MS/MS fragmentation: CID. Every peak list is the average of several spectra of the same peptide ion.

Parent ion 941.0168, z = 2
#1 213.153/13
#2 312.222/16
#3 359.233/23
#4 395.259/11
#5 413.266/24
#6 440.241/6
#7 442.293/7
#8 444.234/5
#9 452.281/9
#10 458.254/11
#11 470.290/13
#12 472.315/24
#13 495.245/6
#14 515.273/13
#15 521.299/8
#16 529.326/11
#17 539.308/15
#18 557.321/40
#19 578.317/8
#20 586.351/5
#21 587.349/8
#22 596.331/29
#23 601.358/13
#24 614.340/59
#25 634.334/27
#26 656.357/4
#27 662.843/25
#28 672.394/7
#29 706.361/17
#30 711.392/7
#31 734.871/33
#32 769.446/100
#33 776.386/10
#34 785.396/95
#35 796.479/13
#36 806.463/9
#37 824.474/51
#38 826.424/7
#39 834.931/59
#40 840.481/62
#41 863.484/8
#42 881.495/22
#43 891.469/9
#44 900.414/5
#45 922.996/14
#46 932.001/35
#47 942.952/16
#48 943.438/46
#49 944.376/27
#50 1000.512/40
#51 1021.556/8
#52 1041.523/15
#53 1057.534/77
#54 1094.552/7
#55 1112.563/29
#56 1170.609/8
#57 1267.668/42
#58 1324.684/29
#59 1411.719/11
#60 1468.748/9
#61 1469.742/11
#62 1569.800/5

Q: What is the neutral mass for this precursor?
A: Neutral mass: 1880.019 Da; formula: (m/z − 1.00728) × 2.

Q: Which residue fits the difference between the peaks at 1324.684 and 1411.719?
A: Observed 87.035, residue mass 87.032, matched to serine (S).

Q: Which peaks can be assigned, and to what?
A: 359.23 is y3, 472.32 is y4, 601.36 is y5, 672.39 is y6, 769.45 is y7, 840.48 is y8, 1000.51 is y9, 1057.53 is y10, 1170.61 is y11, 1267.67 is y12, 634.33 is y12^2+, 1324.68 is y13, 662.84 is y13^2+, 1411.72 is y14, 706.36 is y14^2+, 1468.75 is y15, 734.87 is y15^2+, 1569.80 is y16, 785.40 is y16^2+, 834.93 is y17^2+, 891.47 is y18^2+, 213.15 is b2, 312.22 is b3, 413.27 is b4, 470.29 is b5, 557.32 is b6, 614.34 is b7, 711.39 is b8, 824.47 is b9, 881.50 is b10, 1041.52 is b11, 1112.56 is b12, 776.39 is y16-H2O^2+, 826.42 is y17-NH3^2+, 395.26 is b4-H2O, 452.28 is b5-H2O, 539.31 is b6-H2O, 596.33 is b7-H2O, 806.46 is b9-H2O, 863.48 is b10-H2O, 1094.55 is b12-H2O, 442.29 is a5, 529.33 is a6, 586.35 is a7, 796.48 is a9, 932.00 is parent-H2O^2+, 1469.74 is y15 isotope

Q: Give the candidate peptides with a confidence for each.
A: VLVTGSGPLGC(cam)APAELALR
Est. probability: 0.99
Other candidates: -

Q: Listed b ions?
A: b2, b3, b4, b5, b6, b7, b8, b9, b10, b11 and b12.

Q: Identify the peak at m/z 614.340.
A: Peak m/z 614.340 -> b7: the first 7 residues (VLVTGSG), charge 1+.